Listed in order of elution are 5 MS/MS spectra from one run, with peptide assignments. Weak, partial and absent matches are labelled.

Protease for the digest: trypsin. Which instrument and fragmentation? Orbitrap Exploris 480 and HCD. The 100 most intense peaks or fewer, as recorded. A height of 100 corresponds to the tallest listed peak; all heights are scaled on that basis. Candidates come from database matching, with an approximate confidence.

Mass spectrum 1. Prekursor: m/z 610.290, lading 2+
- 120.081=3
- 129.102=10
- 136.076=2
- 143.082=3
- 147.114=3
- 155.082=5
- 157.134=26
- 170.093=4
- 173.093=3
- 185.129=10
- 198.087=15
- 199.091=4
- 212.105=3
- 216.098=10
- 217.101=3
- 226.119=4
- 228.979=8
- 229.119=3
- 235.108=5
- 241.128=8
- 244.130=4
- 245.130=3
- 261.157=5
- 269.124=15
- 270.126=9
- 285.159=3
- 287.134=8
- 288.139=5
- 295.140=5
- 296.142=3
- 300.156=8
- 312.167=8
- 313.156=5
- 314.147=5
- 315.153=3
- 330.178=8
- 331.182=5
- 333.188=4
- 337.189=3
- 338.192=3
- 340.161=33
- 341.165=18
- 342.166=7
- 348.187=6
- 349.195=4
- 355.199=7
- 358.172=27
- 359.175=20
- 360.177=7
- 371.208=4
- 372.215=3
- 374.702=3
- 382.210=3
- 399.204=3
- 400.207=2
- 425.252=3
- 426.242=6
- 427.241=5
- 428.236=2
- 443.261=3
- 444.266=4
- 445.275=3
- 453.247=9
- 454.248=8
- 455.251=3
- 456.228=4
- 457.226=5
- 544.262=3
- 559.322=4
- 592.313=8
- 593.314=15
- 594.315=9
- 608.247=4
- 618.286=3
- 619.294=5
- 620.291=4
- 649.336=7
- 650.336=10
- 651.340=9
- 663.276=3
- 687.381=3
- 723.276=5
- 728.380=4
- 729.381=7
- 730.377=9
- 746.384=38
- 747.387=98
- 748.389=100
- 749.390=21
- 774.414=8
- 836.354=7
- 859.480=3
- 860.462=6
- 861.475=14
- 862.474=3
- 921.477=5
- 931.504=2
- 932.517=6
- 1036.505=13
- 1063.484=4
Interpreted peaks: 129.10 [a2] | 836.35 [y7] | 723.28 [y6] | 608.25 [y5] | 1063.48 [y10] | 333.19 [y3]
Candidates, best first:
#1 GVGGLLDC[+57.0215]DGTR - high
Calculated mass: 1218.5663 Da
Likely also present: GGTAAIPGPFGSGK, 2+, precursor 608.82. Ions: 147.11 [y1] | 216.10 [b3] | 287.13 [b4] | 348.19 [y4] | 358.17 [b5] | 592.31 [y6] | 746.38 [y8]

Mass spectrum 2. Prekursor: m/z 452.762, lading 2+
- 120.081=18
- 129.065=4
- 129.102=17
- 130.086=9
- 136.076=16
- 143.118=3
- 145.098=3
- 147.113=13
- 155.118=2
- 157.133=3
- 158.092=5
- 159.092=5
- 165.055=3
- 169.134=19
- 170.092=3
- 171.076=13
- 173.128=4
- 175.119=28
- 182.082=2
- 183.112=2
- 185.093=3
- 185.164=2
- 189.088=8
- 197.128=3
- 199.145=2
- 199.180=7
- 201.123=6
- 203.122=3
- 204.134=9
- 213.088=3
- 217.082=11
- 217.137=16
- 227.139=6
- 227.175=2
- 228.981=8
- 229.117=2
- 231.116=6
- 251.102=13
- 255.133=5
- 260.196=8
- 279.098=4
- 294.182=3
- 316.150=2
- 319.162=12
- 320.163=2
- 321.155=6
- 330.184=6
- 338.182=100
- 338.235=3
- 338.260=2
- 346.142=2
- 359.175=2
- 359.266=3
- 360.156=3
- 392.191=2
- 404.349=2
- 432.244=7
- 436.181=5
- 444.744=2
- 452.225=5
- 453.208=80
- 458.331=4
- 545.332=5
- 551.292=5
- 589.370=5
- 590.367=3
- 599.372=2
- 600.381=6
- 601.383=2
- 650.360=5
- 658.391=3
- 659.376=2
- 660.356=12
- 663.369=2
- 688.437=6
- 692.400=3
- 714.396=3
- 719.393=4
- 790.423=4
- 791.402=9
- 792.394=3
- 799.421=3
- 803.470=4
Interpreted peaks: 129.10 [y1-H2O] | 147.11 [y1] | 217.08 [b2] | 130.09 [y1-NH3] | 189.09 [a2] | 260.20 [y2] | 688.44 [y6] | 589.37 [y5] | 458.33 [y4] | 803.47 [y7] | 359.27 [y3] | 316.15 [b3]
Candidates, best first:
#1 TDVMVVLK - high
Calculated mass: 903.5099 Da

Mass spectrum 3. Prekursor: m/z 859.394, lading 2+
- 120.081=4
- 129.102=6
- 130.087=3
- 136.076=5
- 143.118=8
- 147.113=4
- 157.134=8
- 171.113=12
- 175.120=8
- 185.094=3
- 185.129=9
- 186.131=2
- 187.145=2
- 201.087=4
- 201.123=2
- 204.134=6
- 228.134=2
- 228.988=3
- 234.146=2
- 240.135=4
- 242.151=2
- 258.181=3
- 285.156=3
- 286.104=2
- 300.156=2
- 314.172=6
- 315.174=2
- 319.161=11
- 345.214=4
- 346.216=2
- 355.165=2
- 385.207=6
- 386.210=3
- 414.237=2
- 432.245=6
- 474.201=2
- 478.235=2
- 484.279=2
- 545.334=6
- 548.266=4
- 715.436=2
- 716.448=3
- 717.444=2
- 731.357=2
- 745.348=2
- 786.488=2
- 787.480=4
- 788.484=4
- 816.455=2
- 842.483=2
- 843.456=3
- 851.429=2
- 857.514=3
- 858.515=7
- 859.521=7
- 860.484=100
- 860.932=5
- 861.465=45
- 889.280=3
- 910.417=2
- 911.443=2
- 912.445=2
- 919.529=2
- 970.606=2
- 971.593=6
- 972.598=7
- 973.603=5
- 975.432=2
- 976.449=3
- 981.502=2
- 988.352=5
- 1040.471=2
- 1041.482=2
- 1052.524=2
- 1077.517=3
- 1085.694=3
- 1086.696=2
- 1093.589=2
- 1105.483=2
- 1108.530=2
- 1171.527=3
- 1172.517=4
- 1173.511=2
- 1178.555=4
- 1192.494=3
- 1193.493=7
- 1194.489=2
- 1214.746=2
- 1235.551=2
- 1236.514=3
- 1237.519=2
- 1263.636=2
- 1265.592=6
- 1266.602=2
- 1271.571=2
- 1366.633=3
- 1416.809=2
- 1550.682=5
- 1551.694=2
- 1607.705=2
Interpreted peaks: 185.13 [b2] | 157.13 [a2] | 314.17 [b3] | 129.10 [y1-H2O] | 385.21 [b4] | 120.08 [immonium F] | 147.11 [y1] | 130.09 [y1-NH3] | 386.21 [b4 iso1] | 315.17 [b3 iso1] | 484.28 [b5] | 186.13 [b2 iso1]
Candidates, best first:
#1 ALEAVM[+15.9949]EGFEVM[+15.9949]TMK - low
#2 ALEAVM[+15.9949]EGFEVMTM[+15.9949]K - very low
#3 ALEAVMEGFEVM[+15.9949]TM[+15.9949]K - very low
Positional isomers that this scan does not fully resolve.

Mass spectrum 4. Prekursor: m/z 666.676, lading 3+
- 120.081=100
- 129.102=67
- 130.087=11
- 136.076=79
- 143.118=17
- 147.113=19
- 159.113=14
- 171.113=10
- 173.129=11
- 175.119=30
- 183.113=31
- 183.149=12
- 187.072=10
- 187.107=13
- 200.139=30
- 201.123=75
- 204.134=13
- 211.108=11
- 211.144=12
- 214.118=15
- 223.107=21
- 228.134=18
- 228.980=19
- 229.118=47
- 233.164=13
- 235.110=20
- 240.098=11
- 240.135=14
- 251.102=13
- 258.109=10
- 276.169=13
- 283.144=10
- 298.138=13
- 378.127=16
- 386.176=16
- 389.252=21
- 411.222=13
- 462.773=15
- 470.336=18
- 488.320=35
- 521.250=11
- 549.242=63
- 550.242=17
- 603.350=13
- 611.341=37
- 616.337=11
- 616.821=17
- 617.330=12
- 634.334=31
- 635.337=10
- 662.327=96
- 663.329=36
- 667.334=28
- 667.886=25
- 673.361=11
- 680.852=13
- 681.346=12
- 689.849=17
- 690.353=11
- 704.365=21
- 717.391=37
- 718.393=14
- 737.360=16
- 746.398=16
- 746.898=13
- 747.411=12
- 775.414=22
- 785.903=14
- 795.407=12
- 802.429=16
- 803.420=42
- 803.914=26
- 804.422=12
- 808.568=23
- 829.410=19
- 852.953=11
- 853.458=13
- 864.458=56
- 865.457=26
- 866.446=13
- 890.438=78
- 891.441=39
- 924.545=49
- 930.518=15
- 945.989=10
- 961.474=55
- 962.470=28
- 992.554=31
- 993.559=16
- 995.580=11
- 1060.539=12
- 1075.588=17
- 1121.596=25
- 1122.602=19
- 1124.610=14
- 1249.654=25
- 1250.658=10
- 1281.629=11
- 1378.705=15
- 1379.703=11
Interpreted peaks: 120.08 [immonium F] | 136.08 [immonium Y] | 201.12 [a2] | 129.10 [y1-H2O] | 229.12 [b2] | 147.11 [y1] | 802.43 [y7] | 378.13 [int(FDD)] | 930.52 [y8] | 411.22 [b4-H2O] | 187.11 [y2-NH3] | 204.13 [y2] | 211.11 [b2-H2O] | 130.09 [y1-NH3]
Candidates, best first:
#1 EVLSYFDDVKVELEQGK - high
Calculated mass: 1996.9993 Da

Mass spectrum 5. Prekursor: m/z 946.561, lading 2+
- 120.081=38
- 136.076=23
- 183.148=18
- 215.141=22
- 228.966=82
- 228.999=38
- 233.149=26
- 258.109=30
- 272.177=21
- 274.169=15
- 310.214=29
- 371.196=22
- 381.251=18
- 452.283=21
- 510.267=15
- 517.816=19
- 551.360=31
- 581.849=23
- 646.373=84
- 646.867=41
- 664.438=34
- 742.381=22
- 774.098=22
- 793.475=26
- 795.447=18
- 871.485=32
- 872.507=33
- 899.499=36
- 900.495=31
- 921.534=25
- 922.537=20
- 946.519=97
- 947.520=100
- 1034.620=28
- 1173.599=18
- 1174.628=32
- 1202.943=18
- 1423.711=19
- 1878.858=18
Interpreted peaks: 664.44 [b7] | 551.36 [b6] | 1034.62 [b10] | 793.48 [b8] | 233.15 [y2] | 921.53 [b9] | 215.14 [y2-H2O] | 452.28 [b5] | 922.54 [b9 iso1] | 381.25 [b4]
Candidates, best first:
#1 APIVAVLEQLQEAALITI - high
Calculated mass: 1891.1030 Da